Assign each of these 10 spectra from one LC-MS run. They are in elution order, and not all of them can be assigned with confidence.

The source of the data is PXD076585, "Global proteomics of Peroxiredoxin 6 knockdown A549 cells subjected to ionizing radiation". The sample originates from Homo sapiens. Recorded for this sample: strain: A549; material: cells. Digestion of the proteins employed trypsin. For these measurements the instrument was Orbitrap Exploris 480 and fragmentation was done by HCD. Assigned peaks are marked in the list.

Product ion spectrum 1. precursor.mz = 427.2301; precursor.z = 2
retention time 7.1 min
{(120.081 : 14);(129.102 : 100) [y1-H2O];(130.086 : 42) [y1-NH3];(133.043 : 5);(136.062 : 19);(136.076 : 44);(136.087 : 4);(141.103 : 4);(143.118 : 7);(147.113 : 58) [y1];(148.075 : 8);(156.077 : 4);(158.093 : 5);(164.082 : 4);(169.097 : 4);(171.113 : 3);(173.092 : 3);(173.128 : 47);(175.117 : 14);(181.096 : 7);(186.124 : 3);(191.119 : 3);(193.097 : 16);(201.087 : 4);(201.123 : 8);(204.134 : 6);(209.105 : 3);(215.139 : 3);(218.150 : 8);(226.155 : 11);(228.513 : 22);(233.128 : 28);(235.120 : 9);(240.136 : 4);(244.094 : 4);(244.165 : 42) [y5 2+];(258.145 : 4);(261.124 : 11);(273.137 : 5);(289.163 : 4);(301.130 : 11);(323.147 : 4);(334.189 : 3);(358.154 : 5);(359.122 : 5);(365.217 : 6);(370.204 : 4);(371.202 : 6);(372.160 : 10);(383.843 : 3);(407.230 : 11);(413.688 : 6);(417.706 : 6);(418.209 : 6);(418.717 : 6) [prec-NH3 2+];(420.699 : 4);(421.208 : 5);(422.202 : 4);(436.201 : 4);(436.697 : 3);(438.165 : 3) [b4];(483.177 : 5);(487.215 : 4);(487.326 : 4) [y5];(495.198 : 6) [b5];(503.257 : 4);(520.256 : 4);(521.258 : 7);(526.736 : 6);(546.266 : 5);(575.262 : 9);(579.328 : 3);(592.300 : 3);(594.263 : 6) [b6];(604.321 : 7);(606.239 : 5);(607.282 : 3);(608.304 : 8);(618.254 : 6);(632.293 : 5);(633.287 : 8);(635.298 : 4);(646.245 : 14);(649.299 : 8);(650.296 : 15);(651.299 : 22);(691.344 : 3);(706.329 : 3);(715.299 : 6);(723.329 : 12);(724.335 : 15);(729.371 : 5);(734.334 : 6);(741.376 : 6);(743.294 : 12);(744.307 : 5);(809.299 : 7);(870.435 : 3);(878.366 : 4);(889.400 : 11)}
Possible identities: {"GDH[Carbamidomethyl]AGVLK": "45%", "GD[Carbamidomethyl]HAGVLK": "30%", "[Carbamidomethyl]-GDHAGVLK": "10%", "something unlisted": "15%"}

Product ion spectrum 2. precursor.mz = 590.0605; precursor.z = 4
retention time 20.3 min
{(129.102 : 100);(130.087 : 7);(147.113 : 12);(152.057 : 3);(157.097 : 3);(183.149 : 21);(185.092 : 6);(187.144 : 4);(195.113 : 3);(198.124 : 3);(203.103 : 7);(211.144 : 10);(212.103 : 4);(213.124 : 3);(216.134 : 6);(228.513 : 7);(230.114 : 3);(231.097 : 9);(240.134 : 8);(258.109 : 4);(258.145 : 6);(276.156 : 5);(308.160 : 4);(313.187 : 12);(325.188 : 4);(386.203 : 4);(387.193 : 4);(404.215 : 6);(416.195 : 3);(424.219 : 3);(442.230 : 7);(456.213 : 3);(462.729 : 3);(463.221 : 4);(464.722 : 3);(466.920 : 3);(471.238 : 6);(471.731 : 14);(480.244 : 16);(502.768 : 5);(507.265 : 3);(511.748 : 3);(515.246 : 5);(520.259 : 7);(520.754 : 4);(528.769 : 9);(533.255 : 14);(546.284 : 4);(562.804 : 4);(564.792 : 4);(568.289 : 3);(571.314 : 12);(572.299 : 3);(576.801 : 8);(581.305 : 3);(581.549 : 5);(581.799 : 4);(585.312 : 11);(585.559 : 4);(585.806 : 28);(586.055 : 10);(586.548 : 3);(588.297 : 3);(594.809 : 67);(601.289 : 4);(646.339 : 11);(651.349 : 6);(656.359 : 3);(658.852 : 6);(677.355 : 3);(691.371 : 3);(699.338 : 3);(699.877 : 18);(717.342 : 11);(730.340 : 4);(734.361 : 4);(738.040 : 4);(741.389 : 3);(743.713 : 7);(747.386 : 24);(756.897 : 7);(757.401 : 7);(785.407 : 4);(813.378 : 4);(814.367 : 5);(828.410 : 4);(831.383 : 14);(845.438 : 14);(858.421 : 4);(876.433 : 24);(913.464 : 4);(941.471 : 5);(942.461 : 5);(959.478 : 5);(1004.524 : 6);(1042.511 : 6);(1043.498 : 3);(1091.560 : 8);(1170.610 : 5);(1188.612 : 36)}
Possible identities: no reliable match

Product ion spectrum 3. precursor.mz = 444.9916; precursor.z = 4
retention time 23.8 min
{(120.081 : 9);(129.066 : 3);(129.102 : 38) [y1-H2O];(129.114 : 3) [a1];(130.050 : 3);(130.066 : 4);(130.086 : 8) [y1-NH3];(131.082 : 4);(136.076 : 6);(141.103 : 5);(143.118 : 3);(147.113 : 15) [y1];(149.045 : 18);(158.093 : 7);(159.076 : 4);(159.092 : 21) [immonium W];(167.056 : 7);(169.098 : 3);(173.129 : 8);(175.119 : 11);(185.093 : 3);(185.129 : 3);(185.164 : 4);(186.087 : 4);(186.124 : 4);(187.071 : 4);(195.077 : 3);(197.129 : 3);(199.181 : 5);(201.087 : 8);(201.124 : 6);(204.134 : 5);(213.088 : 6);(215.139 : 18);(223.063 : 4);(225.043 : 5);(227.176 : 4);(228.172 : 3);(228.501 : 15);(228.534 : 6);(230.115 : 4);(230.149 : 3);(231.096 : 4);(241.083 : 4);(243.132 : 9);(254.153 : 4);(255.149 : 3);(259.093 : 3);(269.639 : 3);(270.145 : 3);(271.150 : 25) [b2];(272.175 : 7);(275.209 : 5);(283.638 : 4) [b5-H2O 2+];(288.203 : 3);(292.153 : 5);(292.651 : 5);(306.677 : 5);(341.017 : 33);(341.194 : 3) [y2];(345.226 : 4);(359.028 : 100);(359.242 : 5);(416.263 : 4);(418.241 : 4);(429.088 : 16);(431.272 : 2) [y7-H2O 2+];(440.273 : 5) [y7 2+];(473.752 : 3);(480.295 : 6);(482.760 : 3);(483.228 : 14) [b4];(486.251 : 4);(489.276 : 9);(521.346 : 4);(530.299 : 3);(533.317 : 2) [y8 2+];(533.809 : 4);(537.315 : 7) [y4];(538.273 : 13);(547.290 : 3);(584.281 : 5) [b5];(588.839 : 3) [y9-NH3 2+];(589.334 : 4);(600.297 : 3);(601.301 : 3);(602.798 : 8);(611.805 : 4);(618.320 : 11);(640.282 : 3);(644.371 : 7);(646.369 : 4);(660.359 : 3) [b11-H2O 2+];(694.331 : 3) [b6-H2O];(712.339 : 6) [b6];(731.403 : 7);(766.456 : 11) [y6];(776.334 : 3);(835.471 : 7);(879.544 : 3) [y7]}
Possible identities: {"RNPDTQWITKPVH[Carbamidomethyl]K": "65%", "RNPDTQWITK[Carbamidomethyl]PVHK": "10%", "something unlisted": "25%"}

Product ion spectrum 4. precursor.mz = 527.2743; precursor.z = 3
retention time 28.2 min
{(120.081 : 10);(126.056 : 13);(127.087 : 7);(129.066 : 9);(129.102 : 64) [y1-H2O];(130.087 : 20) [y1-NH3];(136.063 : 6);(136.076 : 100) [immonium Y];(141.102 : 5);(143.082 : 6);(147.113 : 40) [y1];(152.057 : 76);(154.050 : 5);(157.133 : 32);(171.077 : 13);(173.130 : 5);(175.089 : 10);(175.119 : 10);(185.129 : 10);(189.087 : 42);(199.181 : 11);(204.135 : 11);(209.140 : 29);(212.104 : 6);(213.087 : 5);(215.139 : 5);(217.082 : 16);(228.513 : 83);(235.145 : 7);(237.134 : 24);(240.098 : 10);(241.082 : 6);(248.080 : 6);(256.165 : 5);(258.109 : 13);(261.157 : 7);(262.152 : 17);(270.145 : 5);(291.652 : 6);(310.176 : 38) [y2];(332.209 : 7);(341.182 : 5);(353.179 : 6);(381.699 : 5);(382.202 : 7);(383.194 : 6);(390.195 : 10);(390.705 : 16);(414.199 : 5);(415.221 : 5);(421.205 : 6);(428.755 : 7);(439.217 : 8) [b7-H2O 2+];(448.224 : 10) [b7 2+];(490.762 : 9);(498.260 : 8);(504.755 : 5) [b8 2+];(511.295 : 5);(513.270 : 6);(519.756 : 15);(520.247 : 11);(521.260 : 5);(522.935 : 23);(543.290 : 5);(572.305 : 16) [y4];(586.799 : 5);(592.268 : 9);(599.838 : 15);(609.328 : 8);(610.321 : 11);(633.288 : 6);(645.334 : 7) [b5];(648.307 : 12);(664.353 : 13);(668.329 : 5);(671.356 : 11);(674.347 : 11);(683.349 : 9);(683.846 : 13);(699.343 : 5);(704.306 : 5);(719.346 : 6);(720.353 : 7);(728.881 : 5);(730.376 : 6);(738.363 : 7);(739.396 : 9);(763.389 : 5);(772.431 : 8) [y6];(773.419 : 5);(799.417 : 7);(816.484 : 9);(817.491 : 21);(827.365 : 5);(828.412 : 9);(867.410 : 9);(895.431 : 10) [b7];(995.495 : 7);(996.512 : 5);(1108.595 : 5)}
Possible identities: {"SRK[Carbamidomethyl]ESYSIYVYK": "45%", "SRKE[Carbamidomethyl]SYSIYVYK": "20%", "something unlisted": "35%"}

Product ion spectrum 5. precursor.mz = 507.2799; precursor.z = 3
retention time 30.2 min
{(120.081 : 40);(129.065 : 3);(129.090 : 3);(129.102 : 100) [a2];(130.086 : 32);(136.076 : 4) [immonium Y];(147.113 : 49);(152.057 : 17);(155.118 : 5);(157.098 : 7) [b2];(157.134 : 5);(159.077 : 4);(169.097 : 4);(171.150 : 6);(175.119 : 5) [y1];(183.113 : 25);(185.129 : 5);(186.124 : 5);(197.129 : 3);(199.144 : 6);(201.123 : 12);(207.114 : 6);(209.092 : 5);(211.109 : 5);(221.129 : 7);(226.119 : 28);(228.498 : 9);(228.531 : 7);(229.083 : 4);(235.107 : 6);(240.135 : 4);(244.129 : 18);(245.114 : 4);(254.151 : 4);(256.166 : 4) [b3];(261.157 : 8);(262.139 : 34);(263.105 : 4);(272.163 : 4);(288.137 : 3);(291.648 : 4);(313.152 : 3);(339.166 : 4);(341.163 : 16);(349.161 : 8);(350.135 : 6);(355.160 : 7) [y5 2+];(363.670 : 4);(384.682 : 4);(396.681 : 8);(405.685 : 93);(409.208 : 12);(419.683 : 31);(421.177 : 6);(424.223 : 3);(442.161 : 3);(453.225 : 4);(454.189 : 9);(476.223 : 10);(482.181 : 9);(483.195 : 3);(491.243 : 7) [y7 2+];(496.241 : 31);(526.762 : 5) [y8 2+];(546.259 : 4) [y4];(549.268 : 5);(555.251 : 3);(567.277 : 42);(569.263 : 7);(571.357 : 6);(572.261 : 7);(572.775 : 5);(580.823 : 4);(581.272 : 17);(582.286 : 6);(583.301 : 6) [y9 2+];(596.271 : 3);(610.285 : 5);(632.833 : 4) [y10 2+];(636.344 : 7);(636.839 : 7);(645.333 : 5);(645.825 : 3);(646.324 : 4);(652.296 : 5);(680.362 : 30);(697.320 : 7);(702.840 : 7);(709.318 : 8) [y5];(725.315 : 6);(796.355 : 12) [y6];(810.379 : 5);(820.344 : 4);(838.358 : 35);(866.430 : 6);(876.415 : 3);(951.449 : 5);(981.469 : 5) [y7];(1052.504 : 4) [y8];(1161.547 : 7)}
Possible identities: {"GVVVLAK[Carbamidomethyl]SYNEQR": "75%", "something unlisted": "25%"}

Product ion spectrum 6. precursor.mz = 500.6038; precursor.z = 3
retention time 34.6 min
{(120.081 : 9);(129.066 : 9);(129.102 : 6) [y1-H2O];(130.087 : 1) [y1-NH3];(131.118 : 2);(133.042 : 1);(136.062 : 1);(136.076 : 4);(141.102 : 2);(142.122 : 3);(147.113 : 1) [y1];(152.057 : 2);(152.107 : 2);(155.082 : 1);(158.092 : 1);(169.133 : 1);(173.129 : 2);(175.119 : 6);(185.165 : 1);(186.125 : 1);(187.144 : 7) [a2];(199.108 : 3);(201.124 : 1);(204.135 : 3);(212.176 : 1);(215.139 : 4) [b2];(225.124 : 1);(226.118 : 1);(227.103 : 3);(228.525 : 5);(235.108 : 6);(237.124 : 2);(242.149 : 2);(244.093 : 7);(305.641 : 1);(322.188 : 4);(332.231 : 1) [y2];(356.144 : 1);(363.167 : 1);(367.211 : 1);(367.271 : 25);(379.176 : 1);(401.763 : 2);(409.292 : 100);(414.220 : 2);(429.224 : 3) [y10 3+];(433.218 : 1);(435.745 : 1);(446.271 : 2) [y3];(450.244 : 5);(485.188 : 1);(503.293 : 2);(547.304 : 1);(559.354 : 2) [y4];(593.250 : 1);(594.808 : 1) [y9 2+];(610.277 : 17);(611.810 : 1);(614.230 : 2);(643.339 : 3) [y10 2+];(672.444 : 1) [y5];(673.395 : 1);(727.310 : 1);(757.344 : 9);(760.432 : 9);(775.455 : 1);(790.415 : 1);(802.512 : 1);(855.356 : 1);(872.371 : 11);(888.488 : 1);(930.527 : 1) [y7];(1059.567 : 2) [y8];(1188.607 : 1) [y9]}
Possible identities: {"LTPEEEEILNK[Carbamidomethyl]K": "40%", "something unlisted": "60%"}

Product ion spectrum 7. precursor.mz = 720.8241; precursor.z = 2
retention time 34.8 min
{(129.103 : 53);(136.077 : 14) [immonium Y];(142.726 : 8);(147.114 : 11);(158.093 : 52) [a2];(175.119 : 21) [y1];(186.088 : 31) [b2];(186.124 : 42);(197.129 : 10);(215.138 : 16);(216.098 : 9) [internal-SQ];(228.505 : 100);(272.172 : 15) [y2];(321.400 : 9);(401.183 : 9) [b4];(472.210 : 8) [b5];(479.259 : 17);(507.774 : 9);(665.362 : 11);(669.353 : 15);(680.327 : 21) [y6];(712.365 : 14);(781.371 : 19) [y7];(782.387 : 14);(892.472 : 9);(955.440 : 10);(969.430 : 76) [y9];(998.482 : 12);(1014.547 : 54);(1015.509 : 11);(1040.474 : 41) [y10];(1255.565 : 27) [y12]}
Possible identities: {"[Carbamidomethyl]-GASQAGMTGYGMPR": "60%", "something unlisted": "40%"}

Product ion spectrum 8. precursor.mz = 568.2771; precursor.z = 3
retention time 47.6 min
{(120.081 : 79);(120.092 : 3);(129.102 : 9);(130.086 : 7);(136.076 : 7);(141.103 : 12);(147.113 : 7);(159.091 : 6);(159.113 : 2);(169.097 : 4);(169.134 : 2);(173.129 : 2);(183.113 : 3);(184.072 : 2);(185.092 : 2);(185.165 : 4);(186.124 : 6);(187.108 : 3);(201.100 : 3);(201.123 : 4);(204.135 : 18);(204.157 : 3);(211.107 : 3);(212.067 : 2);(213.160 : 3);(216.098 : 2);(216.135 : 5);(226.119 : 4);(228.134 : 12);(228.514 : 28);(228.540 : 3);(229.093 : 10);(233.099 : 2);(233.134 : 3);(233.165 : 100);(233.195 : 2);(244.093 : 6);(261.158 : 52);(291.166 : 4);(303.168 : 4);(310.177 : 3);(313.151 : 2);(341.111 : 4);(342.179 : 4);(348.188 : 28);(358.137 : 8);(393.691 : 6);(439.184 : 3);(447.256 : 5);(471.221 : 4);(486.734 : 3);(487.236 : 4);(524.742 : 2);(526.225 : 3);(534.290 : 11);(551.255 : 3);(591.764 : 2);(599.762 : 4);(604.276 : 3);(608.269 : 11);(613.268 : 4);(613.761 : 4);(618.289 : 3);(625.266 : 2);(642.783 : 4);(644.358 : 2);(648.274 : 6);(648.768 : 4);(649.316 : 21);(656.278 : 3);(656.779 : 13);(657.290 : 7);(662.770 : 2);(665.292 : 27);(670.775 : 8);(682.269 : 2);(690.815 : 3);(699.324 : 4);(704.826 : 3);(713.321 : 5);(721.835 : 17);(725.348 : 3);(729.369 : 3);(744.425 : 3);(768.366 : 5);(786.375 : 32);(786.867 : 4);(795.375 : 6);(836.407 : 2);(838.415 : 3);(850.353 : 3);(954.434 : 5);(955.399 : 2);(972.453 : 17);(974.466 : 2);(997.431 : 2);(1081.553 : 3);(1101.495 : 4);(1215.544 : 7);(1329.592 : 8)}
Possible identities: unassigned

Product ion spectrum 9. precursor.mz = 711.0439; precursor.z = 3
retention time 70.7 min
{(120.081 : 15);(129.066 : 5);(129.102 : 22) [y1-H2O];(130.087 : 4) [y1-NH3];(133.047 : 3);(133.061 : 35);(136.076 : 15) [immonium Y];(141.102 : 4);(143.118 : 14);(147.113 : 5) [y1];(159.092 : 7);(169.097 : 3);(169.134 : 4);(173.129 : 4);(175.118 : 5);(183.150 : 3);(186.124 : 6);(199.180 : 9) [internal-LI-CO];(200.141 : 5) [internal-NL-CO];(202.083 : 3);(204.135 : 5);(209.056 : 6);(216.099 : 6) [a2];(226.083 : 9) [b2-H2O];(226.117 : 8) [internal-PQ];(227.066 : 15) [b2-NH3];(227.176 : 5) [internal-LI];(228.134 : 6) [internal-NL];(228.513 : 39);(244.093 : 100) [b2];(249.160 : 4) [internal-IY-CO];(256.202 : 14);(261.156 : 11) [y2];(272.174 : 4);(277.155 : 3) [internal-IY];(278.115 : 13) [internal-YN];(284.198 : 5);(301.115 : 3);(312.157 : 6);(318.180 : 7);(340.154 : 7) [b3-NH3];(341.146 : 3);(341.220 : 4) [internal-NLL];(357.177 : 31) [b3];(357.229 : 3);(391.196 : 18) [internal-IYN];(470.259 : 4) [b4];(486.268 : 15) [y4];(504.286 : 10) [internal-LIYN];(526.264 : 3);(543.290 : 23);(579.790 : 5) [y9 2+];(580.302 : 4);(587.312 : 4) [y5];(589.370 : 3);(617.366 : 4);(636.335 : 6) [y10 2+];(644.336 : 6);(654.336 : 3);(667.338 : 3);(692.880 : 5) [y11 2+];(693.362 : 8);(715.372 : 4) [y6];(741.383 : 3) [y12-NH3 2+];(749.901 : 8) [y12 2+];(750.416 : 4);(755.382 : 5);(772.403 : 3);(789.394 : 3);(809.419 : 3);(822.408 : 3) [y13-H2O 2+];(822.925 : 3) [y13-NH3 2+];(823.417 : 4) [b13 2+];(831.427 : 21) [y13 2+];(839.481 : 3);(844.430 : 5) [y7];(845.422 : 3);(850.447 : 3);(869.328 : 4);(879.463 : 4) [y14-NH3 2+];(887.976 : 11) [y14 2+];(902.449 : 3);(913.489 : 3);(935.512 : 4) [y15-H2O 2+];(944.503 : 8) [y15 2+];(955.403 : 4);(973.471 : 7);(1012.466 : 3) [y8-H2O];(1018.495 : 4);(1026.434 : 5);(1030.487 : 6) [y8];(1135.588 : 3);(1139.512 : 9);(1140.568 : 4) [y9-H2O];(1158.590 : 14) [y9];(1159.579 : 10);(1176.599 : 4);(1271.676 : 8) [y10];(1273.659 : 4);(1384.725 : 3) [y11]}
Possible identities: {"DQLIYNLLKE[Carbamidomethyl]EQTPQNK": "50%", "DQLIYNLLK[Carbamidomethyl]EEQTPQNK": "10%", "DQLIYNLLKEE[Carbamidomethyl]QTPQNK": "10%", "something unlisted": "30%"}

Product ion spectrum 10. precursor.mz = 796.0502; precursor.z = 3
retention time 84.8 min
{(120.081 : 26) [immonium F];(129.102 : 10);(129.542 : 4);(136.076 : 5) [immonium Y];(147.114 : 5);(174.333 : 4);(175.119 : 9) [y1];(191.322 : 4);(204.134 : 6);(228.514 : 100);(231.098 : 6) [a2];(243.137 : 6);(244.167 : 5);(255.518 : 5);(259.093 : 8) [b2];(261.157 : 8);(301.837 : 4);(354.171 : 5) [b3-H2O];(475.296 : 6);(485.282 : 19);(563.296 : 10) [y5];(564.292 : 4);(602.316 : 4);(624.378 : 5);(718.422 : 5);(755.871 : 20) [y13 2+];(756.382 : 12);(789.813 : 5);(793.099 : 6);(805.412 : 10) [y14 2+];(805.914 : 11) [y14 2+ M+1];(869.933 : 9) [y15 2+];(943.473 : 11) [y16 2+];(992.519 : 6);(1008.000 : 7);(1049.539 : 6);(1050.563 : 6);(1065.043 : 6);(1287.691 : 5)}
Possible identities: {"EELEFEVPFRDLGFN[Deamidated]GAPYR": "80%", "something unlisted": "20%"}